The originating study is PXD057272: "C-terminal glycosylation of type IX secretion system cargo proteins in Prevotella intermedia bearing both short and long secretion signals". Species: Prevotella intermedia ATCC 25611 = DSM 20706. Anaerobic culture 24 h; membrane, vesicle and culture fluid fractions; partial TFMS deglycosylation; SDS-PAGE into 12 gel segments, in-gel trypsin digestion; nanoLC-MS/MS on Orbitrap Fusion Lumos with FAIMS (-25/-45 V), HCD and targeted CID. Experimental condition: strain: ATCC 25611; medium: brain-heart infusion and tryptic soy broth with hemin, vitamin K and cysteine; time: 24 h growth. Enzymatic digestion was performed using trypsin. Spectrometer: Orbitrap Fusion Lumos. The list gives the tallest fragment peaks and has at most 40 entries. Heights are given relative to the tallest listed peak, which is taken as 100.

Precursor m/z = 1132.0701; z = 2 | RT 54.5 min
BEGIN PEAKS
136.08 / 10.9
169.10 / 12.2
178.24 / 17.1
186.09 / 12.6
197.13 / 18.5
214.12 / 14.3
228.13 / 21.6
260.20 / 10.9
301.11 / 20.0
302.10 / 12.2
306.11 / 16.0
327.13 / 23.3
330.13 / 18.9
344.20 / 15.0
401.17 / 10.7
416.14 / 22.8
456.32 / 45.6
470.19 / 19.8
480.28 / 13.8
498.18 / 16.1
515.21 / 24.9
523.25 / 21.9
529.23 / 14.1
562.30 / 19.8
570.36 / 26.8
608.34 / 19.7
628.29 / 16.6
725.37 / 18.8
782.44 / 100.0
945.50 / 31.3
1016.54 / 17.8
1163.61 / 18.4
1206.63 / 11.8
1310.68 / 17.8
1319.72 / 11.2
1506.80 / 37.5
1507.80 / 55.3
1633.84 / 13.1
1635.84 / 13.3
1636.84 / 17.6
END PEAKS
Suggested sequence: VN[+0.9840]DANIEPVFFAYPDNPVLK [favoured, 75%]
Observed mass: 2262.126 Da
Marked peaks: 782.44 y7 | 1507.80 y13 iso1 | 456.32 y4 | 1506.80 y13 | 945.50 y8 | 570.36 y5 | 515.21 b5 | 327.13 internal PDN | 416.14 internal N[+0.9840]DAN | 523.25 internal PDNPV | 228.13 internal NI | 301.11 internal DAN | 562.30 internal PVFFA | 330.13 b3 | 725.37 internal PVFFAY | 197.13 internal PV | 1163.61 y10 | 1310.68 y11 | 1016.54 y9 | 1636.84 y14 iso1 | 628.29 b6 | 498.18 b5-17 | 344.20 internal PVF | 1635.84 y14 | 186.09 internal AN | 302.10 internal N[+0.9840]DA | 136.08 Imm-Y | 260.20 y2 | 401.17 b4